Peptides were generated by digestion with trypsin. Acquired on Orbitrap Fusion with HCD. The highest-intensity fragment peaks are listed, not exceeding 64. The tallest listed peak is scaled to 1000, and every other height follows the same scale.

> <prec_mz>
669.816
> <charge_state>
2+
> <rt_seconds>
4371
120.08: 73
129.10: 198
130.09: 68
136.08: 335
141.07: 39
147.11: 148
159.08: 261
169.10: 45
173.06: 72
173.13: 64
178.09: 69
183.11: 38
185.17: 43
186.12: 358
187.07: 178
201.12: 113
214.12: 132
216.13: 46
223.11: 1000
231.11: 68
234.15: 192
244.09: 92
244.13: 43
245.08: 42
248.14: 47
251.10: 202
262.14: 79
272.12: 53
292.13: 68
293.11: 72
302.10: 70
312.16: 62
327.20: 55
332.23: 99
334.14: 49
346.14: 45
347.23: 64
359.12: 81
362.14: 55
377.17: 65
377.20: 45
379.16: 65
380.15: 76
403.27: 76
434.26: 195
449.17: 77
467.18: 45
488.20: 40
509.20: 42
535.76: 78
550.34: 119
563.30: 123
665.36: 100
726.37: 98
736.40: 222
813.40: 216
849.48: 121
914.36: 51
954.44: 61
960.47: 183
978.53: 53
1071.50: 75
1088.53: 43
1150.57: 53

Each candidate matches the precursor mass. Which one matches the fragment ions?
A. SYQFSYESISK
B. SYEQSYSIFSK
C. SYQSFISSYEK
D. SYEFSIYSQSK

SYQFSYESISK, choice A. Compare the matched b and y ions: 11 for A, 5 for B, 6 for C and 5 for D.

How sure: 99%
Assignments: 223.11 -> a2, 136.08 -> imm Y, 813.40 -> y7, 251.10 -> b2, 129.10 -> y1-H2O, 434.26 -> y4, 234.15 -> y2, 960.47 -> y8, 147.11 -> y1, 563.30 -> y5, 201.12 -> internal SI, 726.37 -> y6, 535.76 -> y9-H2O(2+), 380.15 -> internal SYE, 1071.50 -> y9-NH3, 120.08 -> imm F, 293.11 -> internal YE, 130.09 -> y1-NH3, 292.13 -> internal YQ, 379.16 -> b3, 173.13 -> internal SI-CO, 347.23 -> y3, 362.14 -> b3-NH3, 216.13 -> y2-H2O, 467.18 -> internal SYES, 1088.53 -> y9, 509.20 -> b4-NH3, 183.11 -> internal SI-H2O
Probably co-isolated: DAGDELADFAGKK, 2+, precursor 668.82. Ions: 187.07 -> b2, 244.09 -> b3, 332.23 -> y3, 359.12 -> b4, 403.27 -> y4, 550.34 -> y5, 665.36 -> y6, 736.40 -> y7, 849.48 -> y8, 978.53 -> y9, 1150.57 -> y11